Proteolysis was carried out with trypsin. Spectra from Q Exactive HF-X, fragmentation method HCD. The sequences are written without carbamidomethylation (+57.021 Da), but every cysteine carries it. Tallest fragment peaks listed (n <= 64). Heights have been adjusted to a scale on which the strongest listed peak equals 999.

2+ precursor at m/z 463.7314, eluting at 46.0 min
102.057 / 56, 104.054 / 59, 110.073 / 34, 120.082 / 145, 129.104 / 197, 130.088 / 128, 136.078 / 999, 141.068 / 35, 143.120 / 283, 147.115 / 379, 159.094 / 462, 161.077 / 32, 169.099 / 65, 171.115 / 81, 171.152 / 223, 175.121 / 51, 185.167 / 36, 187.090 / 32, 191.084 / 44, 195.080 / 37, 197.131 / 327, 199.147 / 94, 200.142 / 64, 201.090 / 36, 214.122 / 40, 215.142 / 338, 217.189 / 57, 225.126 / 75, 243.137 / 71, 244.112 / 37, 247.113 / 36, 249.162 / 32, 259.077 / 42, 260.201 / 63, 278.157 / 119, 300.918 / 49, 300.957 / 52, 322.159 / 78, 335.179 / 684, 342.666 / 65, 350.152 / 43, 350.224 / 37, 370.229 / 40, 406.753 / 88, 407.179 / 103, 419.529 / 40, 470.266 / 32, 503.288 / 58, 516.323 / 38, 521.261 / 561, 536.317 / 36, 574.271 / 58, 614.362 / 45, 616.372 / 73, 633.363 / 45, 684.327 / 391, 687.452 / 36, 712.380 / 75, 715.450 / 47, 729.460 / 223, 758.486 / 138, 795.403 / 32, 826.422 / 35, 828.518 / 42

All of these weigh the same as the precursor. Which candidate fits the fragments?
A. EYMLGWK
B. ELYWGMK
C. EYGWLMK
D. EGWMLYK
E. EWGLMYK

Option B, ELYWGMK. b and y ions matched to peaks: 2 for A, 7 for B, 2 for C, 1 for D and 1 for E.

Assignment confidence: 98%
Interpreted peaks: {"102.057": "a1", "104.054": "Imm-M", "129.104": "y1-H2O", "130.088": "y1-NH3", "136.078": "Imm-Y", "147.115": "y1", "159.094": "Imm-W", "215.142": "a2", "225.126": "b2-H2O", "243.137": "b2", "244.112": "internal WG", "278.157": "y2", "322.159": "internal YW-CO", "335.179": "y3", "342.666": "y5^2+", "350.152": "internal YW", "407.179": "internal YWG", "521.261": "y4", "574.271": "b4-H2O", "684.327": "y5"}